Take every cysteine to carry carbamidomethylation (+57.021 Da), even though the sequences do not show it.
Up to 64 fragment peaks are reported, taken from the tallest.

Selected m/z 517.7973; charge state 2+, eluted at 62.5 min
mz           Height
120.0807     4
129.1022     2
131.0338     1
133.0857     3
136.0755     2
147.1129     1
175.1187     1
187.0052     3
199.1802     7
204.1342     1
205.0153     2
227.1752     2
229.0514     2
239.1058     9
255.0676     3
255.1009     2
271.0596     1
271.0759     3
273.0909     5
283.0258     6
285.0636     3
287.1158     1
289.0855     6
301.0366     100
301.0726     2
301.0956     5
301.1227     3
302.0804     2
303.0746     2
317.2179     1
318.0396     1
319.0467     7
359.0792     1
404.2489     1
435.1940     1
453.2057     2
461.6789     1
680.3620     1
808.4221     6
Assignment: LLGAFESLGK
Confidence: very likely
Modified residues: none
Elemental formula: C48H79N11O14
Intensity explained: 13%
Precursor neutral mass: 1033.580 Da
Stretches of unproven order: G3-A4, F5-E6
Peak labels:
immonium F: 120.0807
y1-H2O: 129.1022
y1: 147.1129
a2: 199.1802
y2: 204.1342
b2: 227.1752
y3: 317.2179
y4: 404.2489
y6: 680.3620
y8: 808.4221

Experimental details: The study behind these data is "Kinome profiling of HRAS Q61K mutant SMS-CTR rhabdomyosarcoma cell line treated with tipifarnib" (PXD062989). Taxon: Homo sapiens. Cell lysates (1 mg protein) enriched on multiplexed kinase inhibitor beads, eluted, reduced/alkylated, trypsin digested, C18 desalted; 120-min nanoLC gradient on 25 cm EASY-Spray C18, Orbitrap Exploris 480 DDA HCD. Digestion of the proteins employed trypsin. Frag. method: HCD.